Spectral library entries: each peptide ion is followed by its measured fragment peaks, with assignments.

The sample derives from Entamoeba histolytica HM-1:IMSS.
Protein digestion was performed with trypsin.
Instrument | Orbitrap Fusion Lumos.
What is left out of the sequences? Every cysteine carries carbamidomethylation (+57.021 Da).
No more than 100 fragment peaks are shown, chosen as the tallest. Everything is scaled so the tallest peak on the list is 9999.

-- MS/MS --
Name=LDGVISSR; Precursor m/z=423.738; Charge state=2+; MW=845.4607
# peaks
101.07 (829)
102.05 (1572)
110.07 (1637)
112.09 (456) [imm(R-NH3)]
114.10 (401)
116.07 (307)
120.08 (3789)
128.11 (362)
129.07 (699)
129.10 (6454)
130.09 (1836)
133.04 (618)
136.08 (2568)
141.07 (392)
141.10 (391)
143.12 (782)
147.11 (4287)
157.10 (354)
157.13 (1265)
158.09 (522) [y(1)-NH3]
159.08 (361)
159.09 (506)
169.10 (377)
169.13 (389)
173.13 (9999)
175.12 (3222) [y(1)]
183.08 (479)
183.11 (1634)
183.15 (445)
185.17 (575)
187.14 (746)
197.13 (962)
199.18 (730)
200.14 (320)
201.12 (4748) [a(2)]
215.06 (353)
215.14 (1048)
218.15 (436)
221.14 (912)
226.12 (388)
229.12 (2004) [b(2)]
234.14 (326)
240.13 (803)
243.05 (313)
243.13 (857)
244.21 (3801)
245.13 (378) [y(2)-NH3]
249.16 (671)
255.15 (343)
258.15 (1244) [a(3)]
259.09 (347)
260.20 (420)
262.15 (419) [y(2)]
267.12 (360)
270.19 (345)
272.12 (546) [internal-DGV]
272.17 (1352)
276.16 (1385)
284.04 (349)
285.04 (424)
286.14 (2120) [b(3)]
288.20 (1431)
294.15 (587)
300.20 (1456)
310.18 (900)
314.22 (305)
318.18 (321)
330.17 (319)
332.16 (731) [y(3)-NH3]
339.20 (1966)
340.20 (360)
341.18 (1481)
342.18 (385)
349.18 (2103) [y(3)]
357.21 (821) [a(4)]
359.19 (583)
372.18 (422)
385.21 (483) [b(4)]
387.19 (1044)
405.18 (935)
406.26 (479)
440.29 (345)
444.26 (321) [y(4)-H2O]
462.27 (6869) [y(4)]
484.32 (307)
498.84 (304)
518.28 (1311)
541.34 (478)
543.25 (468)
546.26 (518)
561.34 (741) [y(5)]
603.35 (309)
618.36 (7475) [y(6)]
629.31 (1257)
631.27 (964)
647.32 (3423)
659.35 (444)
715.37 (552) [y(7)-H2O]
732.32 (932)
733.38 (5361) [y(7)]
Reliability: near certain, 99%